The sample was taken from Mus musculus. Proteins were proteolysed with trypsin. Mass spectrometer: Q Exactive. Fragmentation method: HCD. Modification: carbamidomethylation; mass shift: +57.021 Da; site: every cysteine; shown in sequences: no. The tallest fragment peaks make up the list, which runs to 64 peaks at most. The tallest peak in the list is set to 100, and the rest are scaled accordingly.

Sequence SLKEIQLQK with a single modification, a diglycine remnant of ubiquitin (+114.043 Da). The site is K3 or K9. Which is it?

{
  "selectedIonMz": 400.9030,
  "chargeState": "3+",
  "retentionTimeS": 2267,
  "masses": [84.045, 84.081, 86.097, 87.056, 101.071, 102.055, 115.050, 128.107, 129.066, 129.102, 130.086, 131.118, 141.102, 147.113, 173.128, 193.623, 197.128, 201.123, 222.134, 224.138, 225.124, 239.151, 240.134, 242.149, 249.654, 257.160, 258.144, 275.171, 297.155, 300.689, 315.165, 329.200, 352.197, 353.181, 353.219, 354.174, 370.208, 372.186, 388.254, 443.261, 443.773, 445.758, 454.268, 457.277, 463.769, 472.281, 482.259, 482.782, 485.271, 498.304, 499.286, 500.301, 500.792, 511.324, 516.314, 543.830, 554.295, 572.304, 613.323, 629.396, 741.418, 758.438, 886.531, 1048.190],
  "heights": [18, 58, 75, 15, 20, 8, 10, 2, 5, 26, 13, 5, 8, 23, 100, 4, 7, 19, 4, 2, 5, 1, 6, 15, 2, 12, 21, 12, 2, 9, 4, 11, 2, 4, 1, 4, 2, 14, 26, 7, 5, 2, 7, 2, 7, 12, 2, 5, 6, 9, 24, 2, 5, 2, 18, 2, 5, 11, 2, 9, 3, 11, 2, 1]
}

K3 accounts for y1 at 147.113, y3 at 388.254 and y4 at 516.314, which K9 cannot do. The answer is K3, corresponding to SLK(+114.04)EIQLQK.

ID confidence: 99%
Peaks accounted for:
mz,ion
84.045,imm. E-H2O
84.081,imm. K-NH3
86.097,imm. L/I
101.071,imm. Q
102.055,imm. E
129.102,y1-H2O
130.086,y1-NH3
147.113,y1
173.128,a2
201.123,b2
222.134,b3++
242.149,internal-IQ
257.160,y2-H2O
258.144,y2-NH3
275.171,y2
370.208,internal-QLQ
372.186,internal-K(+114.04)E
388.254,y3
443.261,b3
463.769,b7++
485.271,internal-LK(+114.04)E
498.304,y4-H2O
499.286,y4-NH3
500.792,y7++
516.314,y4
554.295,b4-H2O
572.304,b4
629.396,y5
741.418,y6-NH3
758.438,y6